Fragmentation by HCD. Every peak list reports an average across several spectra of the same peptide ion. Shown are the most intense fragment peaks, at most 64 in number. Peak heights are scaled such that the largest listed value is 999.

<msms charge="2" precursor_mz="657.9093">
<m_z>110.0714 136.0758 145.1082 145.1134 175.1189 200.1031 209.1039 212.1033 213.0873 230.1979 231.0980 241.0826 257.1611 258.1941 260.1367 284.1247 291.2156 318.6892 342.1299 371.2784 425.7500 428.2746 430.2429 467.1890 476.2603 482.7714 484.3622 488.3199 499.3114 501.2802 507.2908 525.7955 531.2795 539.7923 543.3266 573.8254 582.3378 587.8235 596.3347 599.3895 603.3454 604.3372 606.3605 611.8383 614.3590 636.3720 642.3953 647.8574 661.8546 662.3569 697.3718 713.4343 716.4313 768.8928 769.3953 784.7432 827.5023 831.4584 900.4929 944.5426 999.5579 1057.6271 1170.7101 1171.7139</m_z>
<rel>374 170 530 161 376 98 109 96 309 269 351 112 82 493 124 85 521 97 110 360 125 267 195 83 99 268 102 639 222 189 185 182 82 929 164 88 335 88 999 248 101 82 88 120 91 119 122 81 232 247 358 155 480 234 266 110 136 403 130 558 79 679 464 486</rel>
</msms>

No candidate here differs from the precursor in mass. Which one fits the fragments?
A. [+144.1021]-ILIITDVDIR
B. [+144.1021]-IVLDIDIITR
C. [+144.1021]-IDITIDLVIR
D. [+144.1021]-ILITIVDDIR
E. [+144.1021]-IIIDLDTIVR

E - [+144.1021]-IIIDLDTIVR. In terms of matched b and y ions, the counts are 7 for A, 3 for B, 3 for C, 7 for D and 12 for E.

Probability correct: 99%
Peak annotations: y1 at 175.1189; y4 at 488.3199; y5 at 603.3454; y6 at 716.4313; y7 at 831.4584; y8 at 944.5426; y9 at 1057.6271; b1 at 258.1941; b2 at 371.2784; b3 at 484.3622; b4 at 599.3895; b6 at 827.5023; y2-NH3 at 257.1611; a1 at 230.1979; whole tag at 145.1082